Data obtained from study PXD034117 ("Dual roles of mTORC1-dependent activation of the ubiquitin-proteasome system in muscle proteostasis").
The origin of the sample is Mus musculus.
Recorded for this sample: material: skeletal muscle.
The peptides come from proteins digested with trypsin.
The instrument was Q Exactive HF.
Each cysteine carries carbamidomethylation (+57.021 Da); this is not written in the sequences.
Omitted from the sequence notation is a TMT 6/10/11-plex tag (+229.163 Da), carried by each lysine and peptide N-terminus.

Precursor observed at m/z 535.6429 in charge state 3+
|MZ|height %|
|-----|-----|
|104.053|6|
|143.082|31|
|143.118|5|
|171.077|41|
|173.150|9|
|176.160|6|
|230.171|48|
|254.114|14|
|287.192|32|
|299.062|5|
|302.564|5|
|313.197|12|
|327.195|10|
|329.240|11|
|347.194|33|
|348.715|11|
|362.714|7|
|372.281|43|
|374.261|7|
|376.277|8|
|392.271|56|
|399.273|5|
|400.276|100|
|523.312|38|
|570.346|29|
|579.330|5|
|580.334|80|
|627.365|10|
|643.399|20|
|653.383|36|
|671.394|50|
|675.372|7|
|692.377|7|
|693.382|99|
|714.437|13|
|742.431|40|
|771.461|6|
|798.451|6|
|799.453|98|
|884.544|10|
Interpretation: GLP(ox)GTAGLP(ox)GM(ox)K
How sure: 75%
Peak assignments:
  104.053 imm M
  143.082 int P(ox)G-CO
  171.077 int P(ox)G
  230.171 tag ion
  287.192 b1+
  347.194 y4++
  372.281 a2+
  376.277 y1+
  400.276 b2+
  523.312 y2+
  570.346 b4+
  580.334 y3+
  643.399 a5+
  653.383 b5-H2O+
  671.394 b5+
  675.372 y4-H2O+
  693.382 y4+
  714.437 a6+
  742.431 b6+
  771.461 a7+
  799.453 b7+